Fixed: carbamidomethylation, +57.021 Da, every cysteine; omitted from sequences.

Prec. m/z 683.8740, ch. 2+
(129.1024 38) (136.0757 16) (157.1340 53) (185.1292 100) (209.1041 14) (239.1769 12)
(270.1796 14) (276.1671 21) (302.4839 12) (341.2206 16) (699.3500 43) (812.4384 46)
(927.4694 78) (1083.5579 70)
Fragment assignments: 276.1671 -> y(2) +TR, 699.3500 -> y(6), 812.4384 -> y(7) +I, 927.4694 -> y(8) +D, 1083.5579 -> y(10) +GV, 185.1292 -> b(2) +LA, 341.2206 -> b(4) +VG, 157.1340 -> a(2)
Call: LAVGVDINATHTR, confident
Modifications: none | Theoretical neutral mass: 1365.7365 Da | Mass error: -2.2 ppm | Cleavages seen: 7 of 12 | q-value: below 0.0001 | Observed mass: 1365.733 Da

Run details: The material is from Microbacterium sp. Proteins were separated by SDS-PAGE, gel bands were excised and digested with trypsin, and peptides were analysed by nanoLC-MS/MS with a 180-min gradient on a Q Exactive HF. Sample details: strain: HG3. Enzyme used for proteolysis: trypsin. The instrument was Q Exactive HF.